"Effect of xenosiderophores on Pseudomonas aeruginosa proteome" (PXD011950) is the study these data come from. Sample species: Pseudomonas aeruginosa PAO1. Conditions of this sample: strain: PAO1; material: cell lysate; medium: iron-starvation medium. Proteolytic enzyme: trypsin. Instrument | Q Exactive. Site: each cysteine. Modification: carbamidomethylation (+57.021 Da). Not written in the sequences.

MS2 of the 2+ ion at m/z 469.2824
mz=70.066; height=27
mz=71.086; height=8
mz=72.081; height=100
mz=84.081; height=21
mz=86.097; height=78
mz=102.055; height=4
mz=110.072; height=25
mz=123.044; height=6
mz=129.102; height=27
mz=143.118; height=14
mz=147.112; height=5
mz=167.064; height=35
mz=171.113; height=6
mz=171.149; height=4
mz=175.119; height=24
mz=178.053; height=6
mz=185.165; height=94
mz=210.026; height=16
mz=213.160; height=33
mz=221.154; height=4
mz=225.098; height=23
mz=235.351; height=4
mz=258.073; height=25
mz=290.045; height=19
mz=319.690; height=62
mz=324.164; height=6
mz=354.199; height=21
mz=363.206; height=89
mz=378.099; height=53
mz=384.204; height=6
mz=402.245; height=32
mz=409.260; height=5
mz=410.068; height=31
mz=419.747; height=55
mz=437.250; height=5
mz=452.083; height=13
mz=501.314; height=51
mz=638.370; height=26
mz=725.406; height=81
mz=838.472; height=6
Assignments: {"y1+": 175.119, "y3+": 402.245, "y4+": 501.314, "y5+": 638.370, "y5++": 319.690, "y6+": 725.406, "y6++": 363.206, "y7++": 419.747, "b2+": 213.160, "b4+": 437.250, "y6-H2O++": 354.199, "a2+": 185.165, "SH internal": 225.098, "SHV internal": 324.164, "Imm-V": 72.081, "Imm-L/I": 86.097, "Imm-H": 110.072}
Sequences that fit: {"VLSHVQVR": 0.99}
Elemental formula: C41H72N14O11
Cleavages seen: 6 of 7
Organism: Pseudomonas aeruginosa
Order taken from the database: Q6-V7